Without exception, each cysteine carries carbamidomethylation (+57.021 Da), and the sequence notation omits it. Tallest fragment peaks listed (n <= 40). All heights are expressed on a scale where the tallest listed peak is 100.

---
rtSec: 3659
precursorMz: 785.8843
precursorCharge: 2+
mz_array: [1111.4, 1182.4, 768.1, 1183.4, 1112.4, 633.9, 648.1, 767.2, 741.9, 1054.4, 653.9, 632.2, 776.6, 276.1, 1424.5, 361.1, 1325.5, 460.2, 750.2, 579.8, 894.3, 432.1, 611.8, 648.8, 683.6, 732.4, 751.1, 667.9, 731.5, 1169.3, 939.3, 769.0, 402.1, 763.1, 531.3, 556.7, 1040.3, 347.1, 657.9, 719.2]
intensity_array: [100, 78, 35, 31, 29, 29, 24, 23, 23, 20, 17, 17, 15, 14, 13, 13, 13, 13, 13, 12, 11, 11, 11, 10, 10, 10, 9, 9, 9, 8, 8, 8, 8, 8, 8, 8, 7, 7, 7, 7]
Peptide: FGAIAGCM[+31.9898]VTEGVVK - good, 90%
Modified residues: dioxidation on M8 | Elemental formula: C67H111N17O22S2 | Monoisotopic mass: 1569.7531 Da | Explained intensity: 66% | Bonds covered: 12 of 14 | Species: Escherichia coli | Observed mass: 1569.754 Da
What each peak is: 1111.4 = y10; 1182.4 = y11; 1183.4 = y11 iso1; 1112.4 = y10 iso1; 648.1 = y12++; 1054.4 = y9; 632.2 = y6; 776.6 = precursor-H2O++; 276.1 = b3; 1424.5 = b14; 361.1 = a4; 1325.5 = b13; 460.2 = b5; 894.3 = y8; 432.1 = a5; 683.6 = y13++; 731.5 = y7; 1169.3 = b11; 939.3 = b9; 402.1 = y4; 531.3 = y5; 556.7 = y10++; 1040.3 = b10

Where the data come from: The specimen is from Escherichia coli. The study asks how formylation or acetylation of initiator methionines affects their oxidation and their enzymatic reduction by methionine sulfoxide reductases. These two runs appear to be in vitro assays of a formylated MobB N-terminal substrate reduced by MsrA or by MsrB. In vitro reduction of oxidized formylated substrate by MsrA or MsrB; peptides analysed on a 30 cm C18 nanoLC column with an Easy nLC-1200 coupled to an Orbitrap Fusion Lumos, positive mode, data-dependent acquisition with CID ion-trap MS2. Recorded for this sample: method: C18 nanoLC, Orbitrap Fusion Lumos, positive mode, DDA CID. The protein sample was treated with trypsin for digestion. Fragmented using CID. The fragment scans are low resolution (about ±0.5 m/z).